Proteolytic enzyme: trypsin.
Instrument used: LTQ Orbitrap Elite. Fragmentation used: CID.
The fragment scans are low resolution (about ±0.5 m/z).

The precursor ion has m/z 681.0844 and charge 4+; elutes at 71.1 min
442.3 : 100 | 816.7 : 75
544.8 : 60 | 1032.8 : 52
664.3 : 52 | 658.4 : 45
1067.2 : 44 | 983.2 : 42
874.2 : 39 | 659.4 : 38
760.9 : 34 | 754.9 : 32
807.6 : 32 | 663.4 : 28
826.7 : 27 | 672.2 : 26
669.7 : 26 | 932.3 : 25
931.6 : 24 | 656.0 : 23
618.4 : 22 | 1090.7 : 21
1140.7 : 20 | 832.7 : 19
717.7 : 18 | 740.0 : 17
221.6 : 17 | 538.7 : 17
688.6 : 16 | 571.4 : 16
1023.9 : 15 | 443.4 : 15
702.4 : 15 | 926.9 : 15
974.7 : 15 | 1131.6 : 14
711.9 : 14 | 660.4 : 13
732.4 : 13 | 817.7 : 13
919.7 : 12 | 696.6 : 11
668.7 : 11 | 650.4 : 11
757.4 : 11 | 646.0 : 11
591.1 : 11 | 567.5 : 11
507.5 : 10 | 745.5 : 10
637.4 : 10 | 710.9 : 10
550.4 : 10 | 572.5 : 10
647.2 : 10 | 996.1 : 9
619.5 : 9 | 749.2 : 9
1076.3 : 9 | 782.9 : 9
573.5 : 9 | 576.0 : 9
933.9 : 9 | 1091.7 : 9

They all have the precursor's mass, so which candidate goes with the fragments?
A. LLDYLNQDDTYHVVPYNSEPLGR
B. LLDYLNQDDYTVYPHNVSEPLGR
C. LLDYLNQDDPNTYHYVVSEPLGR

Option C. Compare the matched b and y ions: 19 for A, 20 for B and 23 for C.

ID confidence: high
Peak assignments: y4 442.3; y5 571.4; y6 658.4; y7 757.4; y12++ 710.9; y14++ 816.7; y14+++ 544.8; y15++ 874.2; y16++ 931.6; y17+++ 664.3; y19+++ 740.0; b5 618.4; b6 732.4; b9 1090.7; b15++ 933.9; b16++ 983.2; b17++ 1032.8; b18++ 1076.3; b19++ 1140.7; b18-H2O++ 1067.2; y4 iso1 443.4; b5 iso1 619.5; b9 iso1 1091.7